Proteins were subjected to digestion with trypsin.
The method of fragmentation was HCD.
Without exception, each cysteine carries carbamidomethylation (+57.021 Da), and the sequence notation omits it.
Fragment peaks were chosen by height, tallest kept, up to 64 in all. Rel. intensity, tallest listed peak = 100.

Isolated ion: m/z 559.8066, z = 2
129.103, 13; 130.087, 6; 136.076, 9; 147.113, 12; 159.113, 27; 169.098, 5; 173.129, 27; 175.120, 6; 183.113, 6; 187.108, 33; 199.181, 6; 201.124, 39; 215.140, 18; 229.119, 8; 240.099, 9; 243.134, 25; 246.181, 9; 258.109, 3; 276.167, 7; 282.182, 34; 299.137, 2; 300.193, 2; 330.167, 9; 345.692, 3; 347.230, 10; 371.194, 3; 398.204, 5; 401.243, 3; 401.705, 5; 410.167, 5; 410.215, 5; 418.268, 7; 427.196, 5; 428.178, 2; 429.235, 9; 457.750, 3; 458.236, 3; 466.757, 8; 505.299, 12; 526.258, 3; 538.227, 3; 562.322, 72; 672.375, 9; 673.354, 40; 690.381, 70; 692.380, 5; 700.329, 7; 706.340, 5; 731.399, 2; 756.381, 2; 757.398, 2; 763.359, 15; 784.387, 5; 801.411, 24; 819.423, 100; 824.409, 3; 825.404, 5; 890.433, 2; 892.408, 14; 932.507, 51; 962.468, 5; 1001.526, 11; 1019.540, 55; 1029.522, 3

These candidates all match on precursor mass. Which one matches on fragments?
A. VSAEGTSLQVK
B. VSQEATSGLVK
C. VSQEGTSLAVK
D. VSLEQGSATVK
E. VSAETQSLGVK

(D)
Matched ions (b and y): 6 for A, 6 for B, 6 for C, 16 for D and 6 for E.

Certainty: secure, 99%
Ions assigned: {"y1-H2O": 129.103, "y1-NH3": 130.087, "y1": 147.113, "a2": 159.113, "b2-H2O": 169.098, "int SL-CO": 173.129, "int SL-H2O": 183.113, "b2": 187.108, "int SL": 201.124, "int LE-CO": 215.140, "int EQ-H2O": 240.099, "int LE": 243.134, "y2": 246.181, "int EQ": 258.109, "b3-H2O": 282.182, "b3": 300.193, "int SLE": 330.167, "y7++": 345.692, "y3": 347.230, "int LEQ": 371.194, "y4-NH3": 401.243, "y8-NH3++": 401.705, "y8++": 410.215, "y4": 418.268, "b4": 429.235, "y9-H2O++": 457.750, "y9++": 466.757, "y5": 505.299, "y6": 562.322, "y7-H2O": 672.375, "y7-NH3": 673.354, "y7": 690.381, "y8-H2O": 801.411, "y8": 819.423, "y9": 932.507, "y10-H2O": 1001.526, "y10": 1019.540}